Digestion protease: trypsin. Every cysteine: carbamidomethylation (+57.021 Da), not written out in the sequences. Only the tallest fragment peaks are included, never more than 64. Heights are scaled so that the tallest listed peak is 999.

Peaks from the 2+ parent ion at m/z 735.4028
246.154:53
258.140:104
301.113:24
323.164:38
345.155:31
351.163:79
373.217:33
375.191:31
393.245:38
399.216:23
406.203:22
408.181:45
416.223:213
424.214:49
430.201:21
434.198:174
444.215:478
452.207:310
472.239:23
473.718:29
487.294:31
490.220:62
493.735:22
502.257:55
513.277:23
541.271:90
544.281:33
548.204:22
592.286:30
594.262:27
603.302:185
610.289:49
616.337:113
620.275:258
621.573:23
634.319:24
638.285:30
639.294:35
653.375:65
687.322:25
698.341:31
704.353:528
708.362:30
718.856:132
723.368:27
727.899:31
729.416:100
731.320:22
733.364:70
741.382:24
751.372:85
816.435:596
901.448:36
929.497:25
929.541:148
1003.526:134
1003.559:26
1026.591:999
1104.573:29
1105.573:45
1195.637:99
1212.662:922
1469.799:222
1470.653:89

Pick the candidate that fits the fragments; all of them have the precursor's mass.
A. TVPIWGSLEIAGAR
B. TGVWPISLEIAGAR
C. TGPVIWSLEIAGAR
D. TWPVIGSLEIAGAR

Candidate B.

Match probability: 99%
Annotated peaks: 1026.591 y10, 1212.662 y11, 816.435 y8, 444.215 b4, 1469.799 precursor, 416.223 a4, 929.541 y9, 616.337 y6, 258.140 b3, 729.416 y7, 1195.637 y11-NH3, 541.271 b5, 246.154 y2, 487.294 y5, 723.368 b7-H2O, 741.382 b7, 513.277 a5